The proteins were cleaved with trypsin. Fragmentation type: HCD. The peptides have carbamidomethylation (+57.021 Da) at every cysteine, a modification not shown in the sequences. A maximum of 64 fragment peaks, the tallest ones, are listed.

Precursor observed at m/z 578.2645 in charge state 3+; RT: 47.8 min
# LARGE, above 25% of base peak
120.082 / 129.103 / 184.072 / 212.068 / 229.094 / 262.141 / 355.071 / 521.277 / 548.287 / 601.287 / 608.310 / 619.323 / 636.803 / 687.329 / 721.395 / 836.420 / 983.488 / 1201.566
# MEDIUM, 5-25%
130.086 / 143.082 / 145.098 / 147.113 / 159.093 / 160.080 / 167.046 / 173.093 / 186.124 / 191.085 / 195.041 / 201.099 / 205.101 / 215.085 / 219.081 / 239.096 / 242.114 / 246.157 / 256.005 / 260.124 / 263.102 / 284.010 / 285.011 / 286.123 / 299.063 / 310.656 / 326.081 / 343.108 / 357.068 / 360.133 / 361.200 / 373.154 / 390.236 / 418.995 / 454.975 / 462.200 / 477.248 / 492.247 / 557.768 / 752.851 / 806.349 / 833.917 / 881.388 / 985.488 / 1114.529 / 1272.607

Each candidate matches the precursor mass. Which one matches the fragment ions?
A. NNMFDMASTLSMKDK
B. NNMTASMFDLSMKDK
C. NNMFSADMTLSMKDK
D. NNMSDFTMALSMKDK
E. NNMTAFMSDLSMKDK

Option B, NNMTASMFDLSMKDK. Totals of matched b and y ions: 11 for A, 20 for B, 12 for C, 11 for D and 16 for E.

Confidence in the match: almost certain
Fragment ions:
y1+: 147.113
y2+: 262.141
y3+: 390.236
y4+: 521.277
y5+: 608.310
y6+: 721.395
y6++: 361.200
y7+: 836.420
y8+: 983.488
y8++: 492.247
y9+: 1114.529
y9++: 557.768
y10+: 1201.566
y10++: 601.287
y11+: 1272.607
y11++: 636.803
y12++: 687.329
y13++: 752.851
b2+: 229.094
b3+: 360.133
y1-H2O+: 129.103
y1-NH3+: 130.086
b2-NH3+: 212.068
b3-NH3+: 343.108
a2+: 201.099
int TA-CO: 145.098
int TA: 173.093
int SM-CO: 191.085
int SM: 219.081
int TAS-H2O: 242.114
int TAS: 260.124
int FD: 263.102
int SMKD: 462.200
F immonium: 120.082